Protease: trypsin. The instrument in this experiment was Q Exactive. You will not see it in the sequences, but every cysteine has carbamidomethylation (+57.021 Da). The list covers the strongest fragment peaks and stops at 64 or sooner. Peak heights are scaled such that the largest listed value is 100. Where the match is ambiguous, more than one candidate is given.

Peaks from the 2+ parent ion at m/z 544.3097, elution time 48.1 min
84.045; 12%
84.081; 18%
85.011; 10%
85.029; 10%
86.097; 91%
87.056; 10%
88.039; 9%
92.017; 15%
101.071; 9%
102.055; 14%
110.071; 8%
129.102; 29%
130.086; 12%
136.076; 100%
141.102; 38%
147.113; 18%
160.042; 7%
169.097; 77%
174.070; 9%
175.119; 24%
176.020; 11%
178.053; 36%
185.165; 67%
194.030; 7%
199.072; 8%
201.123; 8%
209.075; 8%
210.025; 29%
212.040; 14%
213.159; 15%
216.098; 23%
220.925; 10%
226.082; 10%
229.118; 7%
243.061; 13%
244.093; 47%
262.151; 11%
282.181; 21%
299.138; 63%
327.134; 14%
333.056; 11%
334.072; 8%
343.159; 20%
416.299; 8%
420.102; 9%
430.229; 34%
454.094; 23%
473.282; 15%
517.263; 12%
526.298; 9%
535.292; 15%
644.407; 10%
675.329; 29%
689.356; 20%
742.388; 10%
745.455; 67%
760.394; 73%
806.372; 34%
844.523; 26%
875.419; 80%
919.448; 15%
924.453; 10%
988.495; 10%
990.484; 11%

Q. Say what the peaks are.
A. [(86.097, "L/I immonium"), (745.455, "y6"), (244.093, "b2"), (129.102, "y1-H2O"), (844.523, "y7"), (216.098, "a2"), (343.159, "b3"), (84.081, "K-NH3 immonium"), (147.113, "y1"), (102.055, "E immonium"), (130.086, "y1-NH3"), (84.045, "E-H2O immonium"), (226.082, "b2-H2O"), (644.407, "y5"), (87.056, "a1"), (416.299, "y3")]

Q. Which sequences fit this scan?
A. NEVTVELRK [secure, 99%]

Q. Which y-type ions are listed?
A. y1, y3, y5, y6 and y7.

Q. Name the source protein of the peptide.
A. Karyopherin alpha 3 (Kap-alpha3, O76522), residues 27 to 35.

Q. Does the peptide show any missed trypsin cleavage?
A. 1: after R8.

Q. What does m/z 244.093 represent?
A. m/z 244.093 is due to b2, that is, the first 2 residues (NE), charge 1+.